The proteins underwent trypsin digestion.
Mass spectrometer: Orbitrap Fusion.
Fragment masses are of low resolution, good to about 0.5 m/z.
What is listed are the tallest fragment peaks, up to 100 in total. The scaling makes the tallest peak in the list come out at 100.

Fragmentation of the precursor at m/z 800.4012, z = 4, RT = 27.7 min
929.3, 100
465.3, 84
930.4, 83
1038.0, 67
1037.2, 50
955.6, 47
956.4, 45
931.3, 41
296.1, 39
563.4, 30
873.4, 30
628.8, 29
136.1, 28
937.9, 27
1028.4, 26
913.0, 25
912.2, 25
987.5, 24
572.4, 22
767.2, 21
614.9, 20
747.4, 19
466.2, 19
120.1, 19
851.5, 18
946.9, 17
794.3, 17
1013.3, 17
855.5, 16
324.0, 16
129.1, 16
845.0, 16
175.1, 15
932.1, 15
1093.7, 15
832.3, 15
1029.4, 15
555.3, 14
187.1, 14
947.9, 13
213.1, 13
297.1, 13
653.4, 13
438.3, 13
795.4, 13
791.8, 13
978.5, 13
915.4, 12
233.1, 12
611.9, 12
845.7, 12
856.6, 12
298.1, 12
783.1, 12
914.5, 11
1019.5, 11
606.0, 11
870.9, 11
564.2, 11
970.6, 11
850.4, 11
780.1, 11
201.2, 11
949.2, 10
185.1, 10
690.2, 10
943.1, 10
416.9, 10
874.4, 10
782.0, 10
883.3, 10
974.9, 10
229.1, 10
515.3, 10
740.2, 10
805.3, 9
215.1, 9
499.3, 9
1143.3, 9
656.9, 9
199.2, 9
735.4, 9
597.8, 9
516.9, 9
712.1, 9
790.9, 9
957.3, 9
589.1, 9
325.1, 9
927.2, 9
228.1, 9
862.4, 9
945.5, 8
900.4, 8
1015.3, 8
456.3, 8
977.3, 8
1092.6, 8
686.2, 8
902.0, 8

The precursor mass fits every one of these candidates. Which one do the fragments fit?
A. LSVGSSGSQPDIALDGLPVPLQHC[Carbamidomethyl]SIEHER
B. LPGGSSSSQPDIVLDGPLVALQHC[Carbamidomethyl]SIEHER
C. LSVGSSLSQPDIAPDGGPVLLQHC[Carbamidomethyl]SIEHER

Answer: B (LPGGSSSSQPDIVLDGPLVALQHC[Carbamidomethyl]SIEHER). Tally of matched b and y ions: 14 for A, 20 for B and 9 for C.

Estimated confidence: confident, 99%
Ion assignments: 175.1 is y1 | 499.3 is b6 | 873.4 is y15++ | 987.5 is y17++ | 1013.3 is b11 | 1037.2 is y18++ | 1093.7 is y19++